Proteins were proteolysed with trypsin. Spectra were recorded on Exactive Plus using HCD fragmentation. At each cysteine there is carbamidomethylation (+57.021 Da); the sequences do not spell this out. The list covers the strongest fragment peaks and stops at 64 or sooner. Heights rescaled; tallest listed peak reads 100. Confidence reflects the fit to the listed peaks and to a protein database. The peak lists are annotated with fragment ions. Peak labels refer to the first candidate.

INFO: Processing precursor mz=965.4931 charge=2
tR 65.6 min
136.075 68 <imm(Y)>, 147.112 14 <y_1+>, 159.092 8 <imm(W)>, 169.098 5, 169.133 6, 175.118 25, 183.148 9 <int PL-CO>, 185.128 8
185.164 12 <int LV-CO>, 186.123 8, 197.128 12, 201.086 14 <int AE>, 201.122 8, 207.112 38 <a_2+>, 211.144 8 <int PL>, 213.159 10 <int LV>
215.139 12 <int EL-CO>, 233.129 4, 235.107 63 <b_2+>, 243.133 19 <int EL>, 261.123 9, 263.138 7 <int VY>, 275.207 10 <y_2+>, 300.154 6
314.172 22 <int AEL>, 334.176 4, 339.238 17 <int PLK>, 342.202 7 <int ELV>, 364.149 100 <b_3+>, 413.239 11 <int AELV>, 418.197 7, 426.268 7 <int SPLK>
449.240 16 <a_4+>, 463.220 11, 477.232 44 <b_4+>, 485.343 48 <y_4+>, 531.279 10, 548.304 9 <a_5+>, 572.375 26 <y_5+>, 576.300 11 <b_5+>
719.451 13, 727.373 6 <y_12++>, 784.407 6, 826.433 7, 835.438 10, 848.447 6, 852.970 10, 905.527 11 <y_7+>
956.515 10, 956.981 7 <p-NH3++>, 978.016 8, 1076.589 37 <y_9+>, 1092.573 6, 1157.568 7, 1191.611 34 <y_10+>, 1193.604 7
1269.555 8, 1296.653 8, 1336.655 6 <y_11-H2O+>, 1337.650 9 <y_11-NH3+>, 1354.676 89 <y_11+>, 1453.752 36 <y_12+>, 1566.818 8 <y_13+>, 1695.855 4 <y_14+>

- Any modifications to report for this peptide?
  No modification to report.

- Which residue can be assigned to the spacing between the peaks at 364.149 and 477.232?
  A difference of 113.083 is observed; it matches leucine or isoleucine (L/I), residue mass 113.084.

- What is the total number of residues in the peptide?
  It has 16 residues.

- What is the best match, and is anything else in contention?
  YAELVYDGNWFSPLKK
Estimated probability: 99%